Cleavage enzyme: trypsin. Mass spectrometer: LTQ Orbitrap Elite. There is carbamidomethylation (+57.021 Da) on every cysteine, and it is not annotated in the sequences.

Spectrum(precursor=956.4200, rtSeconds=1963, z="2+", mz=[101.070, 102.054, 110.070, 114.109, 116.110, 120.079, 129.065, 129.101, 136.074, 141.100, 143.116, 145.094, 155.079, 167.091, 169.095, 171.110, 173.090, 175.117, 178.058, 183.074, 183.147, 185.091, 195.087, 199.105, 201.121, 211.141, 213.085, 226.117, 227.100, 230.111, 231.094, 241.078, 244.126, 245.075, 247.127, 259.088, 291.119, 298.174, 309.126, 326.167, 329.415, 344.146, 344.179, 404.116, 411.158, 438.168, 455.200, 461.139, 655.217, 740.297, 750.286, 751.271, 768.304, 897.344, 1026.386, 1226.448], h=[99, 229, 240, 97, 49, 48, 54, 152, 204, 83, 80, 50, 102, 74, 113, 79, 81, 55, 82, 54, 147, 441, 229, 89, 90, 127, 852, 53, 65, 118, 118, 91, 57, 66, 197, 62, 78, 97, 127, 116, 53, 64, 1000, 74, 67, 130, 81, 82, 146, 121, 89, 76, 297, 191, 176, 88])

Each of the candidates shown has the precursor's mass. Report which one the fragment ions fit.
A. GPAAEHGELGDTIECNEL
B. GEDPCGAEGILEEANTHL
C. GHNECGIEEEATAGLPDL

C: GHNECGIEEEATAGLPDL. b and y ions that find a matching peak: 2 for A, 0 for B and 9 for C.

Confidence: 0.99
Matched peaks: 344.179 (y3) | 768.304 (b7) | 110.070 (immonium H) | 195.087 (b2) | 102.054 (immonium E) | 247.127 (y2) | 897.344 (b8) | 1026.386 (b9) | 655.217 (b6) | 438.168 (b4) | 309.126 (b3) | 230.111 (internal TAG) | 326.167 (y3-H2O) | 750.286 (b7-H2O) | 461.139 (internal NECG) | 291.119 (b3-H2O) | 751.271 (b7-NH3) | 167.091 (a2) | 244.126 (internal ATA) | 226.117 (internal ATA-H2O)